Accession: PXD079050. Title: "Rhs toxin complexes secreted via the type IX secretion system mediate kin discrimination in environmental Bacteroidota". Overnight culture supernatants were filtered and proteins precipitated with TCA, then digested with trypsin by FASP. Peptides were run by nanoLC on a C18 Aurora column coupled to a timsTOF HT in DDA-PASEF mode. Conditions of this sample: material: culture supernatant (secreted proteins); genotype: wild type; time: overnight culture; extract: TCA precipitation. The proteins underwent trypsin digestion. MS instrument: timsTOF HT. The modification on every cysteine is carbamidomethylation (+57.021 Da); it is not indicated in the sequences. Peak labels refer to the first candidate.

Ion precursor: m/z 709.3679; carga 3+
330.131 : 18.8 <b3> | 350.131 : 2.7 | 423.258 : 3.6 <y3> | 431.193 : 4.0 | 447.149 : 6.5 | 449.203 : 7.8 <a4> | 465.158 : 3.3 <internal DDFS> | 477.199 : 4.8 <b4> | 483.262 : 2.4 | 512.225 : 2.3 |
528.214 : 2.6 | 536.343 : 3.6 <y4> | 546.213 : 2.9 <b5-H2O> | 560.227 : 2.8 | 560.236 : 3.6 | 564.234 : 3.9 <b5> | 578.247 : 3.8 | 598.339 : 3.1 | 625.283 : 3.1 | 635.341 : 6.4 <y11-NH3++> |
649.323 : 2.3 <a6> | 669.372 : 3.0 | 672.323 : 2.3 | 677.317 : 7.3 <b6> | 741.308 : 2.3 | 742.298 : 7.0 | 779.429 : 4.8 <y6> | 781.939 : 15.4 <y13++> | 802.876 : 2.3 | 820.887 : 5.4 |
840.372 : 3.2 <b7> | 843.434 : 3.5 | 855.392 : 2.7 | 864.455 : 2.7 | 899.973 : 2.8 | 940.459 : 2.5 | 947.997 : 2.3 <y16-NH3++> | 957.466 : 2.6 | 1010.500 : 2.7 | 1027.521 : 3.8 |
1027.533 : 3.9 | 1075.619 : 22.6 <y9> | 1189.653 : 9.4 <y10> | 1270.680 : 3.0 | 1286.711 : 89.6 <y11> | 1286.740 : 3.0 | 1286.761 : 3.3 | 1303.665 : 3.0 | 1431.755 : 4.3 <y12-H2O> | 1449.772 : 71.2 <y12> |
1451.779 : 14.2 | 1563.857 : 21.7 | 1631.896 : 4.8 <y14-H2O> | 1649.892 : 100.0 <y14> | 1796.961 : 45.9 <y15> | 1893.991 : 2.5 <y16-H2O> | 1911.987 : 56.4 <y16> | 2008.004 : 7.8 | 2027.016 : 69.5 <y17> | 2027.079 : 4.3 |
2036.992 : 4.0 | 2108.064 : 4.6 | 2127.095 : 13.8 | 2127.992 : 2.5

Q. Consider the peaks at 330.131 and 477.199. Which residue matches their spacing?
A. The two peaks differ by 147.068; this matches phenylalanine (F), residue mass 147.068.

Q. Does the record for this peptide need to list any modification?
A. No.

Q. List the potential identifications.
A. VDDFSLYPNPAKNELYLK [firm]

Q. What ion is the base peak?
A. m/z 1649.892 is due to y14, that is, the last 14 residues (SLYPNPAKNELYLK), charge 1+.

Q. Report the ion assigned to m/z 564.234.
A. Assignment for m/z 564.234: b5, i.e. the first 5 residues (VDDFS), charge 1+.